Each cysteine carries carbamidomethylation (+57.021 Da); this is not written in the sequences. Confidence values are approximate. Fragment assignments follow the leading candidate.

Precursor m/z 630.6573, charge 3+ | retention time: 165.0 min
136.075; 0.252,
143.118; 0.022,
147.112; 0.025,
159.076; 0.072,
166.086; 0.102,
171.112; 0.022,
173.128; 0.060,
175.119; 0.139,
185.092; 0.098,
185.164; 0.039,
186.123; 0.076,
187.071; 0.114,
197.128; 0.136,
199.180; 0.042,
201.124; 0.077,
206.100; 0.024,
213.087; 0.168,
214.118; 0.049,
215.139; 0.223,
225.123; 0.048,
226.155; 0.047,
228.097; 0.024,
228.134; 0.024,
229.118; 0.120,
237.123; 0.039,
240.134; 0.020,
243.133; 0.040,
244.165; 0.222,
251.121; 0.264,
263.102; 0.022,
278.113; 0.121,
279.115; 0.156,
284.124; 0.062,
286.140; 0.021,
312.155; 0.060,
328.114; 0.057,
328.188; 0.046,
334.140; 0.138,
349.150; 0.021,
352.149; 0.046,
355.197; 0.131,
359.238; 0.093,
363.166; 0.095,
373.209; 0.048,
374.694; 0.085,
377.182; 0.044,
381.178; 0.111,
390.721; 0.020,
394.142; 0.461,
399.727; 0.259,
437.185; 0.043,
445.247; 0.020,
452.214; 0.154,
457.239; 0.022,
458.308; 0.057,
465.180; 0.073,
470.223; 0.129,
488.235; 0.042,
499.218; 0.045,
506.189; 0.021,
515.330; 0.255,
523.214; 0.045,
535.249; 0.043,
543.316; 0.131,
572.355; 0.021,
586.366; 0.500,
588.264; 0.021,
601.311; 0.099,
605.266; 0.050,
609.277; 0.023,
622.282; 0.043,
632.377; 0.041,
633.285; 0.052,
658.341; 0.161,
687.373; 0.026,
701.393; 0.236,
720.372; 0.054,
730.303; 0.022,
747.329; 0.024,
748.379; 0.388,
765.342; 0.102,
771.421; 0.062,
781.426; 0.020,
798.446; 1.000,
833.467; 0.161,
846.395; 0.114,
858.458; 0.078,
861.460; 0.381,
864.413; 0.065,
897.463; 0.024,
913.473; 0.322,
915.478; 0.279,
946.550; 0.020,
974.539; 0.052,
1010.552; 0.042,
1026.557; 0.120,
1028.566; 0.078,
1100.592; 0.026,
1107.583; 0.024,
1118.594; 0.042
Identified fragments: 175.119 y1, 359.238 y3, 458.308 y4, 515.330 y5, 586.366 y6, 701.393 y7, 798.446 y8, 399.727 y8(2+), 913.473 y9, 457.239 y9(2+), 1026.557 y10, 243.133 b2, 488.235 b5, 765.342 b7, 864.413 b8, 781.426 y8-NH3, 390.721 y8-H2O(2+), 225.123 b2-H2O, 312.155 b3-H2O, 470.223 b5-H2O, 633.285 b6-H2O, 747.329 b7-H2O, 846.395 b8-H2O, 215.139 a2, 228.134 int(AGV), 284.124 int(PDA), 328.114 int(DPD), 328.188 int(VLD), 349.150 int(AYN), 377.182 int(YNV), 136.075 imm. Y
Proposed peptide: EISSAYNVLDPDAGVALR [near certain, 99%]
Modified residues: none; Precursor error: -1.6 ppm; Matched intensity: 42%; Bonds covered: 12 of 17; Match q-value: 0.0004; Observed mass: 1888.950 Da; Residues the ladder does not order: E1-I2, S3-A5, Y6-N7, A16-L17

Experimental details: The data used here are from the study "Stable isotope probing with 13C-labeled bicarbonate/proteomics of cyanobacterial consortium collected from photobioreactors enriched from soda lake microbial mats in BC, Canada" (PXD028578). The specimen is from Phormidium sp. OSCR. Conditions of this sample: material: cell pellet; treatment: 13C-bicarbonate (2% 13C); setting: stirred photobioreactor, 16:8 h light:dark. Digestion protease: trypsin. Precursors were fragmented using HCD; instrument: Q Exactive.